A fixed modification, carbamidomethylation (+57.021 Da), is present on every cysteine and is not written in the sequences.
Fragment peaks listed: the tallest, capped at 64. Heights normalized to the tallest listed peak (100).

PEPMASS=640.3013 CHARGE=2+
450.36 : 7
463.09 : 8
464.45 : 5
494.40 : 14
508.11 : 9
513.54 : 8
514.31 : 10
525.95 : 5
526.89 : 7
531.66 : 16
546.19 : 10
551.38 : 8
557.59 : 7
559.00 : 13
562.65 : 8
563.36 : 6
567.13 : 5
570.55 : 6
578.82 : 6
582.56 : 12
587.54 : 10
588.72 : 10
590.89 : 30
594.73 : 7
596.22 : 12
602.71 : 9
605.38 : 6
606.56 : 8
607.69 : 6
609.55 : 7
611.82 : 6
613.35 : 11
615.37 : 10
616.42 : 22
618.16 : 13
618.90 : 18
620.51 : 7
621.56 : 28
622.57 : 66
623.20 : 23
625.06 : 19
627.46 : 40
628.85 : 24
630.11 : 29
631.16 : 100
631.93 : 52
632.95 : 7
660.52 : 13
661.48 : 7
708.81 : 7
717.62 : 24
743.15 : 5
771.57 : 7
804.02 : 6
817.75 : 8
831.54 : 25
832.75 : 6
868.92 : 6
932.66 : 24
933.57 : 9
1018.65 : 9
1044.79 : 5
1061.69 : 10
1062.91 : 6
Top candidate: FAETNGPVSDSR 99%
Molecular formula: C53H82N16O21
Theoretical neutral mass: 1278.5840 Da
Error: +3.1 ppm
Share of listed intensity explained: 27%
Bonds covered: 8 of 11
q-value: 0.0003
Observed mass: 1278.588 Da
Ions assigned:
m/z 464.45: y4
m/z 660.52: y6 +PV
m/z 717.62: y7 +G
m/z 831.54: y8 +N
m/z 932.66: y9 +T
m/z 1061.69: y10 +E
m/z 531.66: y10++
m/z 567.13: y11++ +A
m/z 620.51: b6
m/z 1018.65: b10
m/z 631.16: precursor-H2O++
m/z 933.57: y9 iso1

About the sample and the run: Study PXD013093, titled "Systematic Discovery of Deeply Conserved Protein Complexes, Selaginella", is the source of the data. Organism: Selaginella moellendorffii. Protein cleavage by trypsin. Data were collected on Orbitrap Fusion Lumos. MS2 resolution: low (0.5 m/z tolerance).